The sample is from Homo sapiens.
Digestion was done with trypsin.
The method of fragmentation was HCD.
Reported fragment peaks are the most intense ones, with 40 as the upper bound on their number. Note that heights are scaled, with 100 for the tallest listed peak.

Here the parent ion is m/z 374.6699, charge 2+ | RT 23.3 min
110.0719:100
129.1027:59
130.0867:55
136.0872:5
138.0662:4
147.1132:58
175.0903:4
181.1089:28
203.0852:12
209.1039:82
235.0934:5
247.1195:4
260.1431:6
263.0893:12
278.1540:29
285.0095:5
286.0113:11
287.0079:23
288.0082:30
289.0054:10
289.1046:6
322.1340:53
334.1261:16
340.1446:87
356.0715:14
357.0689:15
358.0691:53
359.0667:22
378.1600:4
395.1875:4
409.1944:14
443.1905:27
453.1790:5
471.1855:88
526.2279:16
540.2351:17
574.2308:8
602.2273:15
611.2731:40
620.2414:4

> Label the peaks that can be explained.
147.1132 is y1; 278.1540 is y2; 409.1944 is y3; 540.2351 is y4; 611.2731 is y5; 209.1039 is b2; 340.1446 is b3; 471.1855 is b4; 602.2273 is b5; 129.1027 is y1-H2O; 130.0867 is y1-NH3; 260.1431 is y2-H2O; 322.1340 is b3-H2O; 453.1790 is b4-H2O; 181.1089 is a2; 443.1905 is a4; 574.2308 is a5; 175.0903 is internal-AM-CO; 203.0852 is internal-AM; 235.0934 is internal-MM-CO; 263.0893 is internal-MM; 334.1261 is internal-AMM; 110.0719 is H immonium

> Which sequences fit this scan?
HAMMMK 0.99

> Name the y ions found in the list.
y1, y2, y3, y4 and y5.

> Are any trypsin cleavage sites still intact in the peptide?
Zero missed sites.

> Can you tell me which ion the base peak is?
You are looking at H immonium at m/z 110.0719, which corresponds to the immonium ion of histidine.

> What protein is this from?
S-adenosylmethionine sensor upstream of mTORC1 (SAMTOR, Q1RMZ1), residues 286 to 291.